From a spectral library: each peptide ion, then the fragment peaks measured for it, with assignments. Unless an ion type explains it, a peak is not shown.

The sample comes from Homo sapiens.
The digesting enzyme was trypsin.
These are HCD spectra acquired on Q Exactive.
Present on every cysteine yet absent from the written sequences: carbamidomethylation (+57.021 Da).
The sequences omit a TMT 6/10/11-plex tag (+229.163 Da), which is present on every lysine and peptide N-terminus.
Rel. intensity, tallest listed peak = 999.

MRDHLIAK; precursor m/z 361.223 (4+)
230.170	245	tag ion
257.137	55	b_4^3
259.159	54	b_2^2
316.673	999	b_3^2
376.197	74	b_4-H2O^2
376.276	381	y_1
376.687	105	b_4-NH3^2
385.202	756	b_4^2
441.745	95	b_5^2
447.313	773	y_2
560.397	74	y_3
615.314	80	b_3-NH3
632.338	109	b_3
741.403	42	a_4
752.370	32	b_4-NH3
769.399	69	b_4
Match probability: 0.99

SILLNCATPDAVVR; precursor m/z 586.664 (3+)
133.043	100	C(cam) immonium
158.093	18	y_1-NH3
171.113	20	internal AV
173.092	11	internal AT
175.119	270	y_1
187.071	15	internal DA
199.182	10	internal IL-CO
213.087	91	internal PD
227.175	11	internal IL
228.134	67	internal LN
230.170	145	tag ion
232.075	29	internal CA
257.161	66	y_2-NH3
274.187	49	y_2
275.081	28	internal NC
284.124	139	internal PDA
289.208	18	a_1
296.126	13	internal TPD-H2O
314.134	15	internal TPD
317.202	130	b_1
328.690	91	y_6^2
346.117	13	internal NCA
356.228	16	y_3-NH3
373.255	15	y_3
383.193	96	internal PDAV
385.173	15	internal ATPD
402.291	97	a_2
412.277	22	b_2-H2O
427.266	17	y_4-NH3
430.286	498	b_2
444.293	462	y_4
515.375	75	a_3
543.371	999	b_3
559.322	176	y_5
639.346	18	y_6-NH3
656.372	608	y_6
656.454	447	b_4
742.502	18	a_5
757.420	190	y_7
770.499	210	b_5
810.447	51	y_8-H2O
828.459	121	y_8
988.484	59	y_9
Match probability: 0.99

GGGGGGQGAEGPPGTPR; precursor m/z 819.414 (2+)
155.082	75	internal GP
158.092	46	y_1-NH3
175.119	104	y_1
230.170	531	tag ion
255.145	253	y_2-NH3
272.172	299	y_2
287.192	110	b_1
316.219	74	a_2
353.182	253	internal PPGT
401.234	119	b_3
458.255	81	b_4
515.276	61	b_5
572.298	271	b_6
607.321	101	y_6-NH3
624.348	329	y_6
672.362	75	a_7
681.368	999	y_7
700.357	306	b_7
757.376	398	b_8
800.420	229	a_9
810.405	460	y_8
828.413	463	b_9
929.464	247	a_10
938.473	83	y_10
957.461	634	b_10
1014.484	891	b_11
1066.534	73	y_11
1351.632	234	y_16
Match probability: 0.99